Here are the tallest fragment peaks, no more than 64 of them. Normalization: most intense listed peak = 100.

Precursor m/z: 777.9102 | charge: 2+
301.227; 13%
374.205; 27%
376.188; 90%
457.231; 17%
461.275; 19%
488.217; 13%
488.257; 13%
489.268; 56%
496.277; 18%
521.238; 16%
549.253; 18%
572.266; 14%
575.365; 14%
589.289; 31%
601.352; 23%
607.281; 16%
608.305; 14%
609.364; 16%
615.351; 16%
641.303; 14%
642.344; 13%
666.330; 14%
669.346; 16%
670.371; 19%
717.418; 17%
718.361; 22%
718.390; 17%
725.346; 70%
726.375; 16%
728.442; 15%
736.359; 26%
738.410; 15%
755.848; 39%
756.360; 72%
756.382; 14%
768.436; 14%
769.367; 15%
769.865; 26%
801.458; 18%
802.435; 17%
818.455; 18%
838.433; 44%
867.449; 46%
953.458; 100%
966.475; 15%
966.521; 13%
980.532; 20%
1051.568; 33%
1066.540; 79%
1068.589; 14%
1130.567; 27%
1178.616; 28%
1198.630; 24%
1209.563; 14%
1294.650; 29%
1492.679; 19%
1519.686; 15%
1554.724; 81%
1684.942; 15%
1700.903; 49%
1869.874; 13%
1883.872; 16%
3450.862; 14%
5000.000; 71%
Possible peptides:
1. LFDLIDINDSVYK (0.99)
Precursor mass error: +5.2 ppm
Intensity explained: 30%
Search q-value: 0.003
Matched peaks:
b3: 376.188
int. DLID: 457.231
a4: 461.275
b4: 489.268
y4: 496.277
y6: 725.346
y7: 838.433
y8: 953.458
y9: 1066.540
y11: 1294.650

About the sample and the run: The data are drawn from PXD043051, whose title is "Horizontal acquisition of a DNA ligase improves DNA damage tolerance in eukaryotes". Sample source (organism): Adineta vaga. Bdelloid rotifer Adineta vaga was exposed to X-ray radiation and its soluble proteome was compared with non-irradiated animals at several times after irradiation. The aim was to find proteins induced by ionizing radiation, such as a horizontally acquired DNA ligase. The digesting enzyme was trypsin. Instrument used: timsTOF Pro.